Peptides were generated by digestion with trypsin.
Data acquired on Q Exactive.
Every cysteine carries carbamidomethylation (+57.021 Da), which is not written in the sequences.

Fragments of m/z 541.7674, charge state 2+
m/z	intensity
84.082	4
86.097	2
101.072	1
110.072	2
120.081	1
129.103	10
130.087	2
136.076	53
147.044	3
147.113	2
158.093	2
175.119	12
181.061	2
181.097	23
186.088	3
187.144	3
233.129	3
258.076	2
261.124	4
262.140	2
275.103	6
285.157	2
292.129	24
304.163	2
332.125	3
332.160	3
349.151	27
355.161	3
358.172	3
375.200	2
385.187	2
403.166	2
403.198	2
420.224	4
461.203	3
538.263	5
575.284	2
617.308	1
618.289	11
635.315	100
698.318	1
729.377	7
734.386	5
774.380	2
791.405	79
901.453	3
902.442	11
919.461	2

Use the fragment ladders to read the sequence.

Since the precursor at m/z 541.7674 has charge 2+, its neutral mass is 1081.520 Da.

y series | from C-terminus | start H2O + H+ (19.018):
y1 175.119: +156.101 = R
y2 304.163: +129.044 = E
y3 375.200: +71.037 = A
y4 538.263: +163.063 = Y
y5 635.315: +97.052 = P
y6 734.386: +99.071 = V
y7 791.405: +57.019 = G
y8 919.461: +128.056 = Q
Intact peptide (MH+) less the final y ion: 163.07 = Y

b ions read from the N-terminal end; the starting point is a proton (1.007):
b2 292.129: +291.122 = a gap consistent with Q + Y
b3 349.151: +57.022 = G

This spectrum was matched to YQGVPYAER, which has a computed mass of 1081.519 Da.

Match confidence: 0.99
Annotation:
- y1, 175.12
- y2, 304.16
- y3, 375.20
- y4, 538.26
- y5, 635.32
- y6, 734.39
- y7, 791.41
- y8, 919.46
- b2, 292.13
- b3, 349.15
- y1-NH3, 158.09
- y3-NH3, 358.17
- y4-NH3^2, 261.12
- y5-H2O, 617.31
- y5-NH3, 618.29
- y7-NH3, 774.38
- y8-H2O, 901.45
- y8-NH3, 902.44
- b2-NH3, 275.10
- b3-NH3, 332.13
- int(QG), 186.09
- int(QGV), 285.16
- int(PYA), 332.16
- int(PYAE), 461.20
- immonium Q, 101.07
- immonium Y, 136.08